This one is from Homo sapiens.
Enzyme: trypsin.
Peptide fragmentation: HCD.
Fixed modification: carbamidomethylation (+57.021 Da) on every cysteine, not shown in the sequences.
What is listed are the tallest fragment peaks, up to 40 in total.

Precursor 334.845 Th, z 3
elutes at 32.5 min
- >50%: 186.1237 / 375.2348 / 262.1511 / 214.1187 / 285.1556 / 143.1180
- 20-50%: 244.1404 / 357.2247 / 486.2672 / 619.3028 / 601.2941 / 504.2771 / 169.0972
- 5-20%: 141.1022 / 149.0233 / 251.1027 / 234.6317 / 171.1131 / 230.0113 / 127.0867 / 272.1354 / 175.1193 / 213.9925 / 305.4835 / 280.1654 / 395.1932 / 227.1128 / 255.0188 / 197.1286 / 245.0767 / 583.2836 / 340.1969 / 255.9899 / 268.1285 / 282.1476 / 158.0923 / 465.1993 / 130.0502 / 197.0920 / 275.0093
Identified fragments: 175.1193 y1; 262.1511 y2; 375.2348 y3; 504.2771 y4; 619.3028 y5; 214.1187 b2; 285.1556 b3; 158.0923 y1-NH3; 244.1404 y2-H2O; 357.2247 y3-H2O; 486.2672 y4-H2O; 601.2941 y5-H2O; 197.0920 b2-NH3; 268.1285 b3-NH3; 186.1237 a2; 143.1180 internal VA-CO; 171.1131 internal VA; 245.0767 internal DE
Best hit: NVAVDELSR (prob. 99%)
Mods: none
Elemental formula: C41H71N13O16
Organism: Homo sapiens
Measured neutral mass: 1001.513 Da
Residues the ladder does not order: N1-V2